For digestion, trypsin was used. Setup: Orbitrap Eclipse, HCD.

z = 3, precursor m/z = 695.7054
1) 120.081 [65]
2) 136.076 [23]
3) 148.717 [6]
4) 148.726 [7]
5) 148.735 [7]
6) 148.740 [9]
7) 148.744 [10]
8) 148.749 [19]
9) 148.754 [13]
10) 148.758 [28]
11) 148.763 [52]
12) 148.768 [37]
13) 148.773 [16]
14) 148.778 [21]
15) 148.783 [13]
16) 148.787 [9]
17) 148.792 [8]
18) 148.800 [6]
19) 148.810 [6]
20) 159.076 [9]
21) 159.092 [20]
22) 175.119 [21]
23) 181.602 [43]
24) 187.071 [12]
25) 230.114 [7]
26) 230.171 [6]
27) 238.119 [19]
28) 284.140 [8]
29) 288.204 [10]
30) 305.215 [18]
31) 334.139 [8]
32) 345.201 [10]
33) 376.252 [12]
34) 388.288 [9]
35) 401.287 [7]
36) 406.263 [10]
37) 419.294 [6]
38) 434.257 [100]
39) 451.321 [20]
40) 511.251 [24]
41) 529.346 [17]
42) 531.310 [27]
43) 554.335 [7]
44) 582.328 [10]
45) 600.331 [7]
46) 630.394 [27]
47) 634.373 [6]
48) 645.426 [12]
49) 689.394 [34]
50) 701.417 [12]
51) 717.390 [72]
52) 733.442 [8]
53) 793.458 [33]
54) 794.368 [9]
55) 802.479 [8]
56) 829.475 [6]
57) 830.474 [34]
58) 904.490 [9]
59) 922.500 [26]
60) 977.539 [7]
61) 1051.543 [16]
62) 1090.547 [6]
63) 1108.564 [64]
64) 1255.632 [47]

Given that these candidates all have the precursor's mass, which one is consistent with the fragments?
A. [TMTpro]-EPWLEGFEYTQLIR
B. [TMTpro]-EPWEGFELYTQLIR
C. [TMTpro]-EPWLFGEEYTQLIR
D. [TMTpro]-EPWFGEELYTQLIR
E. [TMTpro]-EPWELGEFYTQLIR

Pick C, [TMTpro]-EPWLFGEEYTQLIR.

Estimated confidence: 99%
Peak annotations: 120.081 immonium F | 136.076 immonium Y | 159.076 int(GE-CO) | 159.092 immonium W | 175.119 y1 | 187.071 int(GE) | 230.114 int(TQ) | 284.140 int(PW) | 288.204 y2 | 305.215 intact tag | 334.139 int(FGE) | 401.287 y3 | 406.263 a1 | 434.257 b1 | 529.346 y4 | 531.310 b2 | 630.394 y5 | 689.394 a3 | 717.390 b3 | 793.458 y6 | 802.479 a4 | 830.474 b4 | 904.490 y7-H2O | 922.500 y7 | 977.539 b5 | 1051.543 y8 | 1090.547 y9-H2O | 1108.564 y9 | 1255.632 y10